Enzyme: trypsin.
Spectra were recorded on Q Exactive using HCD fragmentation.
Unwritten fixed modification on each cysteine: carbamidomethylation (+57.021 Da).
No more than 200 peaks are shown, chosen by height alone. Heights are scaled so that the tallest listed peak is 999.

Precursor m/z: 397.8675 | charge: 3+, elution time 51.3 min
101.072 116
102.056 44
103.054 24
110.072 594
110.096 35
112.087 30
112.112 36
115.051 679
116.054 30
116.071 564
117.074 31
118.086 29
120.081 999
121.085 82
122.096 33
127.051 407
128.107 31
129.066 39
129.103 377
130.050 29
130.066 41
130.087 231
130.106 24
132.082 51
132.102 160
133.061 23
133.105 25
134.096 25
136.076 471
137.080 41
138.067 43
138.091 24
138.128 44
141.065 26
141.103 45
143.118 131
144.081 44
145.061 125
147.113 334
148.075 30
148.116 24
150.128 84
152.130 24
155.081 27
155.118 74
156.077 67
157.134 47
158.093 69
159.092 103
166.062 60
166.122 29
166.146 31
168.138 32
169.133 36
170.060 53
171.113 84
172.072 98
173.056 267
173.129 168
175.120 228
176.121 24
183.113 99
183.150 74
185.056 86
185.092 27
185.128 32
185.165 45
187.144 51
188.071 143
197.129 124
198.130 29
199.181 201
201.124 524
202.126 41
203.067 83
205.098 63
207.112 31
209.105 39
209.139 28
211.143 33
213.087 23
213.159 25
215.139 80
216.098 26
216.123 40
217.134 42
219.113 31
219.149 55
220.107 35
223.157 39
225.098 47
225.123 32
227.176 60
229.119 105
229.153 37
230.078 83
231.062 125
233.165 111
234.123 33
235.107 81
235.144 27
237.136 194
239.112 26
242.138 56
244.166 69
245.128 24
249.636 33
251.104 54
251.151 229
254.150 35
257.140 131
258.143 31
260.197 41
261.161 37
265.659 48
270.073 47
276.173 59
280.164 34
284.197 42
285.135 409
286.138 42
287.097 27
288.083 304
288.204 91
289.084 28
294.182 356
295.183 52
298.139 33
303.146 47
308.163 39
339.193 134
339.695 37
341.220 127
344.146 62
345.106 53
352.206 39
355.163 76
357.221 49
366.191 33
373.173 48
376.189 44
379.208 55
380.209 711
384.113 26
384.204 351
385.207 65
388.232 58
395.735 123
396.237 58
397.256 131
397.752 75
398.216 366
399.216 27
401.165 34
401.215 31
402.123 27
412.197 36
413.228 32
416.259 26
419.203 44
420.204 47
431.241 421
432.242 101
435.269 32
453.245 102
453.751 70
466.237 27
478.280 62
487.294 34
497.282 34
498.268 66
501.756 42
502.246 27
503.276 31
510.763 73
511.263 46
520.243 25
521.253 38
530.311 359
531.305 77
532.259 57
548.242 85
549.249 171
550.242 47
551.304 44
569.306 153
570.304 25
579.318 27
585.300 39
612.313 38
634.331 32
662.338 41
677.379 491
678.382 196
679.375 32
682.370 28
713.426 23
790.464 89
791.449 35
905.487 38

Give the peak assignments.
147.113 y1 +K, 294.182 y2 +F, 431.241 y3 +H, 216.123 y3²⁺, 530.311 y4 +V, 265.659 y4²⁺, 677.379 y5 +F, 339.193 y5²⁺, 790.464 y6 +L, 395.735 y6²⁺, 905.487 y7 +D, 453.245 y7²⁺, 510.763 y8²⁺ +D, 115.051 b2 +GG, 172.072 b3 +G, 287.097 b4 +D, 402.123 b5 +D, 129.103 y1-H2O, 130.087 y1-NH3, 276.173 y2-H2O, 413.228 y3-H2O, 501.756 y8-H2O²⁺, 502.246 y8-NH3²⁺, 384.113 b5-H2O, 230.078 int. GGD, 288.083 int. GDD, 344.146 int. DDL, 345.106 int. GGDD, 376.189 int. DLF, 384.204 int. FVH, 110.072 Imm-H, 120.081 Imm-F, 116.054 b2 M+1, 121.085 Imm-F M+1, 148.116 y1 M+1, 289.084 int. GDD M+1, 295.183 y2 M+1, 339.695 y5²⁺ M+1, 385.207 int. FVH M+1, 396.237 y6²⁺ M+1, 432.242 y3 M+1, 511.263 y8²⁺ M+1, 678.382 y5 M+1

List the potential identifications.
GGGDDLFVHFK
Chance of being right: 0.99
Next best: n/a

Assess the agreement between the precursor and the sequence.
The m/z should be 397.8646 in theory, so the error is +7.2 ppm.